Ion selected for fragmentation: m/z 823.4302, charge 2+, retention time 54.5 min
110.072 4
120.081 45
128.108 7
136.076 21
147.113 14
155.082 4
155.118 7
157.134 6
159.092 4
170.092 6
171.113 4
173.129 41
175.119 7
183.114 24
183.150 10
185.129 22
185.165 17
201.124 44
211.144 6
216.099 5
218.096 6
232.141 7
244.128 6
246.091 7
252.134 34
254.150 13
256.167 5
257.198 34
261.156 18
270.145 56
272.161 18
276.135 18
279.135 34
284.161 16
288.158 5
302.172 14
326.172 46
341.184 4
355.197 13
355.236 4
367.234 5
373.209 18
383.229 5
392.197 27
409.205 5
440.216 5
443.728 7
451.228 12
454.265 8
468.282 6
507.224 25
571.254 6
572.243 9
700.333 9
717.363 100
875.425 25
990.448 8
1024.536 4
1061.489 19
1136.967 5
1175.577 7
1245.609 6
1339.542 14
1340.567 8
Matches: {"VTSIALADGTPLDMNK": "near certain"}
Mods: none
Formula: C70H120N18O25S
Monoisotopic mass: 1644.8393 Da
Error: +4.0 ppm
Matched intensity: 63%
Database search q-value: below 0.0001
Ions assigned:
mz,ion
147.113,y1
157.134,IA-CO internal
173.129,a2
183.114,b2-H2O
183.150,PL-CO internal
185.129,IA internal
201.124,b2
211.144,PL internal
218.096,MN-CO internal
244.128,y2-NH3
246.091,MN internal
254.150,SIA-H2O internal
256.167,ALA internal
261.156,y2
270.145,b3-H2O
272.161,SIA internal
284.161,TSI-H2O internal
288.158,b3
302.172,TSI internal
326.172,PLD internal
373.209,TSIA internal
383.229,b4-H2O
392.197,y3
454.265,b5-H2O
507.224,y4
571.254,PLDMN internal
700.333,y6-NH3
717.363,y6
875.425,y8
990.448,y9
1061.489,y10
1245.609,y12

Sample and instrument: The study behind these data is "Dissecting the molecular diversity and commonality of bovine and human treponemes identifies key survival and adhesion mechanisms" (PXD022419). The sample: material: cell pellet. Peptides were generated by digestion with trypsin. Measured on Q Exactive.